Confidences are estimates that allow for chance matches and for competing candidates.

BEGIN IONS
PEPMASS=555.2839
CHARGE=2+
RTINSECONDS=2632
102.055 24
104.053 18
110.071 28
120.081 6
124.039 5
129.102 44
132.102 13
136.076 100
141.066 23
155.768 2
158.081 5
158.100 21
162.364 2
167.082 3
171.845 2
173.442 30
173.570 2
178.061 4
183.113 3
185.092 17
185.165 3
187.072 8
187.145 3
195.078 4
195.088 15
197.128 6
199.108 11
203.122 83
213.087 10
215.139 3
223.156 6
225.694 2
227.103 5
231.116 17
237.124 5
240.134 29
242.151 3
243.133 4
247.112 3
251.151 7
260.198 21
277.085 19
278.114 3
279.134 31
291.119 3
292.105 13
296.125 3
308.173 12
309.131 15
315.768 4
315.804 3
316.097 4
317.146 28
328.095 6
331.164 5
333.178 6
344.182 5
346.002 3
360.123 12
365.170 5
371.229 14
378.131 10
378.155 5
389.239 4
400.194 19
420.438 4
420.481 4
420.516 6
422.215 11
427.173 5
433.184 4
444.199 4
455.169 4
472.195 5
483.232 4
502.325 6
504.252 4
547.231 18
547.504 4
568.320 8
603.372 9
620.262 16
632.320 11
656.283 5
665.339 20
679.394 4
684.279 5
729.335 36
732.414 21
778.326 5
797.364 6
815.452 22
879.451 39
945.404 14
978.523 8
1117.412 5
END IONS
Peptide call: MVM[Oxidation]ETIEKI - almost certain
Modifications: oxidation on M3 | Elemental formula: C47H84N10O16S2 | Theoretical neutral mass: 1108.5508 Da | Precursor error: +2.2 ppm | Bonds covered: 8 of 8 | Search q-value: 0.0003 | Observed mass: 1108.553 Da
Peaks accounted for:
immonium E 102.055
immonium M 104.053
y1 132.102
a2 203.122
b2 231.116
y2 260.198
ETI internal 344.182
M[Oxidation]ET-H2O internal 360.123
y3-H2O 371.229
M[Oxidation]ET internal 378.131
b3 378.155
y3 389.239
y4 502.325
y5 603.372
y6 732.414
y7-CH4SO 815.452
y7 879.451
y8 978.523

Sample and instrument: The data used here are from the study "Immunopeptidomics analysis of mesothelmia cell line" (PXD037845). The sample was prepared from Homo sapiens. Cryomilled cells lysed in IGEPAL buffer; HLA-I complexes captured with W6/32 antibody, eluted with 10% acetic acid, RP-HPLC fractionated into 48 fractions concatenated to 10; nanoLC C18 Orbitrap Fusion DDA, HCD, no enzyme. No protease digestion was performed before the peptides were measured. Acquisition instrument: Orbitrap Fusion.